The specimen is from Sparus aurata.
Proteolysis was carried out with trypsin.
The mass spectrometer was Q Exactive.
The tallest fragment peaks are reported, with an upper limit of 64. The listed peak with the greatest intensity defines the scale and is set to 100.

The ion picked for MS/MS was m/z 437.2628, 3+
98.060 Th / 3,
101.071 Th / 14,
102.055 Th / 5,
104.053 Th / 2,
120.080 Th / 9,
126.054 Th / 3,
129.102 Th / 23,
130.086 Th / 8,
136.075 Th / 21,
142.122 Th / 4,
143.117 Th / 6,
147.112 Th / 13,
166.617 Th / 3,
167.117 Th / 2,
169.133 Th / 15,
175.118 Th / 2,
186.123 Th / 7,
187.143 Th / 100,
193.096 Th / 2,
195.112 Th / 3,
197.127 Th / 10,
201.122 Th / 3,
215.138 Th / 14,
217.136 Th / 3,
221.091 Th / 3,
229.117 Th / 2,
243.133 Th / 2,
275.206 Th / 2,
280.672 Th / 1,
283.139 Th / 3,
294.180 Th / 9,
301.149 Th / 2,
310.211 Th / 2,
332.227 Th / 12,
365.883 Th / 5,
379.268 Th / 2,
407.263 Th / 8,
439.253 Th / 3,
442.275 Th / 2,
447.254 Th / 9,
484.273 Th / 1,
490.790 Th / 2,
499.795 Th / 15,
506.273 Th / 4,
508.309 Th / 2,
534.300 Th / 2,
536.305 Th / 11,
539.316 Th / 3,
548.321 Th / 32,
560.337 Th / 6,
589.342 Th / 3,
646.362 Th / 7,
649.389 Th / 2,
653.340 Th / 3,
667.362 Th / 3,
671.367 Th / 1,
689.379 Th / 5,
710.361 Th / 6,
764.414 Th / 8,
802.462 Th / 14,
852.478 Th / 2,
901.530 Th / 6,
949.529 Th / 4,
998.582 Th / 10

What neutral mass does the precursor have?
Take the m/z, subtract 1.00728, multiply what remains by 3, and you get 1308.767 Da.

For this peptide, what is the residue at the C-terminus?
Lysine, symbol K.

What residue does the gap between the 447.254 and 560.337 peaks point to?
The residue mass of leucine or isoleucine (L/I) is 113.084, which matches the gap of 113.083.

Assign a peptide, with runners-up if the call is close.
TLPPVLELDGKK
Confidence in the match: 0.99

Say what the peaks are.
immonium E 102.055; y1-H2O+ 129.102; y1-NH3+ 130.086; y1+ 147.112; y3++ 166.617; int. PP-CO 167.117; int. GK 186.123; a2+ 187.143; int. PP 195.112; b2-H2O+ 197.127; int. LD-CO 201.122; b2+ 215.138; int. LD 229.117; int. LE 243.133; y2+ 275.206; y5++ 280.672; b3-H2O+ 294.180; int. DGK 301.149; int. PVL 310.211; y3+ 332.227; y10+++ 365.883; int. LPPV 407.263; int. PVLE 439.253; y4+ 447.254; y9-H2O++ 490.790; y9++ 499.795; b5+ 508.309; int. PPVLE 536.305; y10-H2O++ 539.316; y10++ 548.321; y5+ 560.337; int. PPVLEL 649.389; int. PVLELD 667.362; y6-H2O+ 671.367; y6+ 689.379; y7+ 802.462; y8+ 901.530; y9+ 998.582